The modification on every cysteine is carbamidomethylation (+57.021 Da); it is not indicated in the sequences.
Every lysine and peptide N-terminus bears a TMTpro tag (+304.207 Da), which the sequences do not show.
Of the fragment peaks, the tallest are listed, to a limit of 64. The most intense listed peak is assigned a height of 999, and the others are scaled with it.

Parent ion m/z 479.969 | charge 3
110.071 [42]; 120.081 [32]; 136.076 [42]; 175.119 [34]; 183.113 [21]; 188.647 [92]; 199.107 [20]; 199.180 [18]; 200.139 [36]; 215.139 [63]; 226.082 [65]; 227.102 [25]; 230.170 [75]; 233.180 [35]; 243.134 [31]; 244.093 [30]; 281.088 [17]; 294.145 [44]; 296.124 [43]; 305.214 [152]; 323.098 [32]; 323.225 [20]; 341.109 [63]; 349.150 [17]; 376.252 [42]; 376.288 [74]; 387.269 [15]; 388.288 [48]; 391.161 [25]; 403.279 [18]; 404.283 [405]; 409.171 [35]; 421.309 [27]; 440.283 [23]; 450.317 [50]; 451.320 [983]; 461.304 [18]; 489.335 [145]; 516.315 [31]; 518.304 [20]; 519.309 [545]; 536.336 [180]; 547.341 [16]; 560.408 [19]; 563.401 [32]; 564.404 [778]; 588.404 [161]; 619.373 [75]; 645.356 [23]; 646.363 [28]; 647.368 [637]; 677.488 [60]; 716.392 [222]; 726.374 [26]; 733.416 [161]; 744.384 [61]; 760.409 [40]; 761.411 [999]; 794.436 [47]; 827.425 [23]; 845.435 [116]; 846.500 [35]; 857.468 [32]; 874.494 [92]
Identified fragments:
244.09,int. DQ
305.21,cleaved tag
376.29,a1
404.28,b1
451.32,y1
519.31,b2
564.40,y2
619.37,a3
647.37,b3
677.49,y3
733.42,a4
744.38,b4-NH3
761.41,b4
846.50,a5
857.47,b5-NH3
874.49,b5
Assignment: VDQNLLK
Reliability: high, 99%
Runners-up: none close
Modified residues: only the fixed ones
Formula: C52[13C]14H114N12[15N]4O18
Backbone bonds with an ion: 6 of 6
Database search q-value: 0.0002
Organism: Rattus norvegicus
Residues whose order the peaks leave open: none

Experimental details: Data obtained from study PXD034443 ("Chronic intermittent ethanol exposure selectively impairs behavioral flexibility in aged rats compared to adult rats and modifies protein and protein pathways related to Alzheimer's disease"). The sample derives from Rattus norvegicus. Conditions of this sample: material: hippocampus; time: young adult (8 weeks old at start); tmt mix: ethanol gavage and water gavage rats; fraction: 6. Digestion: trypsin. Acquisition instrument: Q Exactive HF.